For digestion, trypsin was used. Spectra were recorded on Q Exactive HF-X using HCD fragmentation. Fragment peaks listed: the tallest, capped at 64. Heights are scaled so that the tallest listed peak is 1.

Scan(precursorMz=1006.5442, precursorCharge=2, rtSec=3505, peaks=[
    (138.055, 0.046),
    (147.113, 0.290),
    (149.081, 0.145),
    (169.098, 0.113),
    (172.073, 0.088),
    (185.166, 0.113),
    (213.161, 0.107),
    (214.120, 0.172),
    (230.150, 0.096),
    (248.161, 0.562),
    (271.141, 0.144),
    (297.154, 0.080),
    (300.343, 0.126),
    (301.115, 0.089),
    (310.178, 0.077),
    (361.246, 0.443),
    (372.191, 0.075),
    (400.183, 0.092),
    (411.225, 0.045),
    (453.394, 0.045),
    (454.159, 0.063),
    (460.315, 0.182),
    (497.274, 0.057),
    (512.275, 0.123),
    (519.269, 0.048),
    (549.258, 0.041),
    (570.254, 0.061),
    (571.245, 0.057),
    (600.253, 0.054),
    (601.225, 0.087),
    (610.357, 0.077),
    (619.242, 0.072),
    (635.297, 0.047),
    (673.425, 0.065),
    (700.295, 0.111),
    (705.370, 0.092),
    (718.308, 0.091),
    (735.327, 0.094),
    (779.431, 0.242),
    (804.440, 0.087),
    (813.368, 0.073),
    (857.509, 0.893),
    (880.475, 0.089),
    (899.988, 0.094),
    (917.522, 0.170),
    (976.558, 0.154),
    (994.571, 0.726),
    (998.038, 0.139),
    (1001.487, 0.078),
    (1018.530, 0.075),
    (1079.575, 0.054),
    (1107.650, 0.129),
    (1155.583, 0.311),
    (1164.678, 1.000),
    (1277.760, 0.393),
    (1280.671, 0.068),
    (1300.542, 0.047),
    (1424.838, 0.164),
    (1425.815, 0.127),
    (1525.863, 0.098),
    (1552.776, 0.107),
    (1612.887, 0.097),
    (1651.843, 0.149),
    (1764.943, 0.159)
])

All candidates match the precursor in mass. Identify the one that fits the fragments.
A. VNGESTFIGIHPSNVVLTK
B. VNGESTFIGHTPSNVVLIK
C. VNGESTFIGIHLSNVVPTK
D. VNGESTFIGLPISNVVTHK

A, namely VNGESTFIGIHPSNVVLTK. Matched b and y fragment ions: 23 for A, 12 for B, 18 for C and 14 for D.

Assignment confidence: very high, 99%
Peaks accounted for:
y1	147.113
y2	248.161
y3	361.246
y4	460.315
y6	673.425
y8	857.509
y9	994.571
y10	1107.650
y11	1164.678
y12	1277.760
y13	1424.838
y14	1525.863
y15	1612.887
y17++	899.988
b2	214.120
b3	271.141
b4	400.183
b7	735.327
b10	1018.530
b11	1155.583
b15	1552.776
b16	1651.843
b17	1764.943
y2-H2O	230.150
y9-H2O	976.558
b6-H2O	570.254
b6-NH3	571.245
b7-NH3	718.308
b10-NH3	1001.487
a4	372.191
precursor-NH3++	998.038
int NG	172.073
int VL-CO	185.166
int VL	213.161
int NGE	301.115
int PSNVV	497.274
int PSNVVL	610.357